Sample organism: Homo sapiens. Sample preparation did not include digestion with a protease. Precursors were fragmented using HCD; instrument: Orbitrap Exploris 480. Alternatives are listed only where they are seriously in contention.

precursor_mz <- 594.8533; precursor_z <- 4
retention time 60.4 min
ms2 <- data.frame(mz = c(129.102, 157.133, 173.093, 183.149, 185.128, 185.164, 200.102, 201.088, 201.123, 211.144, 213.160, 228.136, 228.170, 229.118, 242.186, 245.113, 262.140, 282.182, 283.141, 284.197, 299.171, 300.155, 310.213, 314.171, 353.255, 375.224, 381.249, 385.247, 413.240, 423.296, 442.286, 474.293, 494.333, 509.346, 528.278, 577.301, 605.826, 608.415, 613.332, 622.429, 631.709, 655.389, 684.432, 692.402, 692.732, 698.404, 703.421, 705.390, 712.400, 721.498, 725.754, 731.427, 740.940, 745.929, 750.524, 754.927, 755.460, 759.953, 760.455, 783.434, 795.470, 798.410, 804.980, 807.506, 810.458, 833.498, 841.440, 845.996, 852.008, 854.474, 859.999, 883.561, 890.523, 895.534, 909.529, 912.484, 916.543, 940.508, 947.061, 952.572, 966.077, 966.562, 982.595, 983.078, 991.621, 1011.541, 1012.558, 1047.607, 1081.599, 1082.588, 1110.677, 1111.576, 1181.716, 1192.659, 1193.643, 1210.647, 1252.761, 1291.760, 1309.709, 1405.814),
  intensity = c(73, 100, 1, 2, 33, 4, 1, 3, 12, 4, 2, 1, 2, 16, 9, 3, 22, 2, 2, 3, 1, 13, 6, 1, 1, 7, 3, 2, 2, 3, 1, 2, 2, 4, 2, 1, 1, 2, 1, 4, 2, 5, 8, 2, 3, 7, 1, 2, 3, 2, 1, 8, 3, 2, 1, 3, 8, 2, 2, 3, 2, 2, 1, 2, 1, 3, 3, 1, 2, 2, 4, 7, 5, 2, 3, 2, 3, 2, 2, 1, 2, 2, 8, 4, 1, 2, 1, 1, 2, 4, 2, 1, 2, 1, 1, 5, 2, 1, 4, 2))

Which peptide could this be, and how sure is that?
AIVEALNGKEVAAQVKAPLVLKD (confidence 99%)

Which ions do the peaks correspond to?
a2 = 157.133; b2 = 185.128; y2 = 262.140; internal VE = 229.118; internal VEA = 300.155; internal VE-CO = 201.123; internal LK = 242.186; y21^3+ = 731.427; y6 = 684.432; y7 = 755.460; y8 = 883.561; y3 = 375.224; y20^3+ = 698.404; internal PLV = 310.213; y19^3+ = 655.389; y17^2+ = 890.523; internal PL = 211.144; internal IV-CO = 185.164; internal EA = 201.088; y16^2+ = 833.498; b3 = 284.197; internal PLVL = 423.296; internal APLV = 381.249; y2-NH3 = 245.113; y14^2+ = 740.940; b4 = 413.240; internal PL-CO = 183.149; y18^2+ = 947.061; y4 = 474.293; y11 = 1181.716; internal IV = 213.160; a4 = 385.247; internal VK = 228.170; y12 = 1252.761; y18^3+ = 631.709; internal APL = 282.182; internal EA-CO = 173.093; internal EAL = 314.171; y15^2+ = 804.980; internal AQ = 200.102; internal LN = 228.136; y8^2+ = 442.286; internal ALN = 299.171